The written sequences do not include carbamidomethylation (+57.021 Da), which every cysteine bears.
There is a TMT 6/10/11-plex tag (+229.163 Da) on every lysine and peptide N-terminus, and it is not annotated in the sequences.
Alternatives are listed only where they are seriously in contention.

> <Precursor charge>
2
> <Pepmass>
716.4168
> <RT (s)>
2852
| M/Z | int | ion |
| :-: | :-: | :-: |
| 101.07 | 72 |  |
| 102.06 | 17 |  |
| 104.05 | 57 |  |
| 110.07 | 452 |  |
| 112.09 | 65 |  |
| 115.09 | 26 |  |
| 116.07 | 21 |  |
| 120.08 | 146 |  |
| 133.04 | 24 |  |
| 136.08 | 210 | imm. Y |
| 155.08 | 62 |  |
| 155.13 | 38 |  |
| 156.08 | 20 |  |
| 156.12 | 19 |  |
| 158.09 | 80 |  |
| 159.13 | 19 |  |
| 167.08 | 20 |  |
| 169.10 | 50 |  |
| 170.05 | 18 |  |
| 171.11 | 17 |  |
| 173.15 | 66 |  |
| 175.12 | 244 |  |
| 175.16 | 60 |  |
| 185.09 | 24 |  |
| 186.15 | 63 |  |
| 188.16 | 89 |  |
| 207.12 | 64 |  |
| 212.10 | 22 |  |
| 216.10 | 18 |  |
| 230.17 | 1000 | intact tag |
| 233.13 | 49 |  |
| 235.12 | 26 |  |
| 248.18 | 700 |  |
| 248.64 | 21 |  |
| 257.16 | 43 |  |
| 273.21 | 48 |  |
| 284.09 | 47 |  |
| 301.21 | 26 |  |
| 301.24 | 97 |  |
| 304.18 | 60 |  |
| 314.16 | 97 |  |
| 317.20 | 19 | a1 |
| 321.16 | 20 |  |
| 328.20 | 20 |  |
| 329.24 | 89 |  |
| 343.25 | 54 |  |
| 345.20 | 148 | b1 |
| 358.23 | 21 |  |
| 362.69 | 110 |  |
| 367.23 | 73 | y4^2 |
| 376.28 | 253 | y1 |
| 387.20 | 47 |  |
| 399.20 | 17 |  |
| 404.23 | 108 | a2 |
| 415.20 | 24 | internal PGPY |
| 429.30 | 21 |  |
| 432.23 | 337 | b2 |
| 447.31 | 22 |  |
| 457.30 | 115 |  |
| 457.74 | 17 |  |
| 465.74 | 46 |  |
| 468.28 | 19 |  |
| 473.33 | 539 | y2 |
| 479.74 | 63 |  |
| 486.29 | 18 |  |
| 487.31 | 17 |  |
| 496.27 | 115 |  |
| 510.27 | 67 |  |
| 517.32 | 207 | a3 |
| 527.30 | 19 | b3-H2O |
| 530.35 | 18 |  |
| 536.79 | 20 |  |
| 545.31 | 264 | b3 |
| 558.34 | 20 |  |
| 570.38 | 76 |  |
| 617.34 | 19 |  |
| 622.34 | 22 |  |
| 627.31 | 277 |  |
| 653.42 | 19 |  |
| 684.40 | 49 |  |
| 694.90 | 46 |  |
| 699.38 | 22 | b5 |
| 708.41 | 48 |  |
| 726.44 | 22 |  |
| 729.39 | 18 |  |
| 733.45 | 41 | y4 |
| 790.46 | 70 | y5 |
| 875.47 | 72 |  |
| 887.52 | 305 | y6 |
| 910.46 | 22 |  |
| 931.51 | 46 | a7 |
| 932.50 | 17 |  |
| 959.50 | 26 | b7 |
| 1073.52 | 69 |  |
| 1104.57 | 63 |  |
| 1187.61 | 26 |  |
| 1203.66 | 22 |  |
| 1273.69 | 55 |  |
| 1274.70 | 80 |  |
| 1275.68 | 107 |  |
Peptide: DSLPGPYPK 0.99
Elemental formula: C61[13C]8H108N12[15N]2O18 | Monoisotopic mass: 1430.8175 Da | Neutral mass: 1430.819 Da | Stretches of unproven order: P6-Y7

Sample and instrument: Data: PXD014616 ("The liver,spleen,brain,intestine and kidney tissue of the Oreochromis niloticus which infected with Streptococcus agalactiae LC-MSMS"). Species of origin: Oreochromis niloticus niloticus. Experimental condition: fraction: 10. Proteins were subjected to digestion with trypsin. The instrument in this experiment was Q Exactive; ions were fragmented by HCD.